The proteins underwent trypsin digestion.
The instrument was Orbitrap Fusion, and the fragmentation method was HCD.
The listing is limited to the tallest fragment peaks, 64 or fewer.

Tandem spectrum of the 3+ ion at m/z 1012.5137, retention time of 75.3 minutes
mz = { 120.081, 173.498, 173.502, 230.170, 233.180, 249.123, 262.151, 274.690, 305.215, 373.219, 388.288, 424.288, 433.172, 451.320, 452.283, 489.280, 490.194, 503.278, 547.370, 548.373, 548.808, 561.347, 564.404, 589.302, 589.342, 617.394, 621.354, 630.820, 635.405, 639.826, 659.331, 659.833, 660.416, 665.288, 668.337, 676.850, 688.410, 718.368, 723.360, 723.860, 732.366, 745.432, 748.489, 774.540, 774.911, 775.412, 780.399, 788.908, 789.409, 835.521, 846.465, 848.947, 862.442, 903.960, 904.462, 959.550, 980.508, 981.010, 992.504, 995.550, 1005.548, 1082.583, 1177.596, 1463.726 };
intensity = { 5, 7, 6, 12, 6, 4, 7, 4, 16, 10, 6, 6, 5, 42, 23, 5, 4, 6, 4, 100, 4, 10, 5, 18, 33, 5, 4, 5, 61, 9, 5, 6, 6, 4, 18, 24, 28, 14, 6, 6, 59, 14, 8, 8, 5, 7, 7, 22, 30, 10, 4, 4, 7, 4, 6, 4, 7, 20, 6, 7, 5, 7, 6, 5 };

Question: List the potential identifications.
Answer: [+304.2071]-FHVGPYGDTGQLFTESC[+57.0215]SISPK[+304.2071]
Reliability: highly likely, 90%

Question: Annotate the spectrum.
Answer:
* 120.081 = immonium F
* 249.123 = internal FT
* 274.690 = y2^2
* 305.215 = intact tag
* 373.219 = b4^2
* 424.288 = a1
* 433.172 = internal PYGD
* 451.320 = y1
* 452.283 = b1
* 503.278 = b6^2
* 548.373 = y2
* 561.347 = a2
* 589.302 = b8^2
* 589.342 = b2
* 617.394 = y3-18
* 630.820 = b9-18^2
* 635.405 = y3
* 639.826 = b9^2
* 659.331 = b10-18^2
* 659.833 = b10-18^2 13C
* 660.416 = a3
* 668.337 = b10^2
* 688.410 = b3
* 723.360 = b11-18^2
* 723.860 = b11-18^2 13C
* 732.366 = b11^2
* 745.432 = b4
* 748.489 = y4
* 780.399 = b12-17^2
* 788.908 = b12^2
* 789.409 = b12^2 13C
* 835.521 = y5
* 862.442 = b13^2
* 903.960 = b14-18^2
* 904.462 = b14-18^2 13C
* 995.550 = y6
* 1005.548 = b6
* 1082.583 = y7
* 1177.596 = b8
* 1463.726 = b11

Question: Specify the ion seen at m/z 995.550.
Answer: The peak at m/z 995.550 is the ion y6, which here means the last 6 residues (CSISPK), charge 1+.

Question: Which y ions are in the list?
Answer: y1, y2, y3, y4, y5, y6 and y7.

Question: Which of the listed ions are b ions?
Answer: b1, b2, b3, b4, b6, b8, b9, b10, b11, b12 and b13.